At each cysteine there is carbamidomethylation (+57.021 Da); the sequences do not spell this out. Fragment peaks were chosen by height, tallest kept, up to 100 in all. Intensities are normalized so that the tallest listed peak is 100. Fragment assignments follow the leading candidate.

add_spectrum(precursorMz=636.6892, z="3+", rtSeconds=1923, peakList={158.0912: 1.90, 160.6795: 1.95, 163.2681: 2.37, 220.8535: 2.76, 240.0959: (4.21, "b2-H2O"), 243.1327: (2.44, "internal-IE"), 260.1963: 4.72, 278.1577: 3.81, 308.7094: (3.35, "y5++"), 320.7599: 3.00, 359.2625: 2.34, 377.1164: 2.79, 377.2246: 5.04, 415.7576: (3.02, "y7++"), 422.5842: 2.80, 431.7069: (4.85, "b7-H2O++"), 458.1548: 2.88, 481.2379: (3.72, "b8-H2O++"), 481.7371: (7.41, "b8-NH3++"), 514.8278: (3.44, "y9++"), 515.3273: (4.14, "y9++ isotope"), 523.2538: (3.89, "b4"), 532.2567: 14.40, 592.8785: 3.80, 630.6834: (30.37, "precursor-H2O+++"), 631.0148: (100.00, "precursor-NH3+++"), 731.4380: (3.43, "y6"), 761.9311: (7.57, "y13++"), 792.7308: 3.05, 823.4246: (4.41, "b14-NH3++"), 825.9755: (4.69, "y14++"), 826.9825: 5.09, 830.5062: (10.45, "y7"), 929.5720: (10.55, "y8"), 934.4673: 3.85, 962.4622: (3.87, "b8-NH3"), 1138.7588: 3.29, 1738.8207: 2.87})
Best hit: QEKHDIEVVVDRLTVK (high)
Elemental formula: C83H142N24O27
Calculated mass: 1907.0476 Da
Precursor error: -1.0 ppm
Matched intensity: 75%
Backbone bonds with an ion: 8 of 15
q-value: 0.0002
Protein: UvrABC system protein A (uvrA, A0QYW4)
Position in protein: 196-211
Protein's organism: Mycolicibacterium smegmatis
Order not fixed by the main ion series: Q1-E2, D5-E7, R12-K16

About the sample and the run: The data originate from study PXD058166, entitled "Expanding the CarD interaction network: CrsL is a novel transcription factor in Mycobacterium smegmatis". Species: Mycolicibacterium smegmatis. Conditions of this sample: material: cells; genotype: CarD-FLAG; treatment: anhydrotetracycline induction; dose: 1 ng/mL anhydrotetracycline; time: exponential phase (6 h); medium: Middlebrook 7H9 with 0.2% glycerol and 0.05% Tween 80; extract: anti-FLAG immunoprecipitation eluate. The proteins were cleaved with trypsin. Recorded with HCD fragmentation (instrument: Orbitrap Fusion Lumos).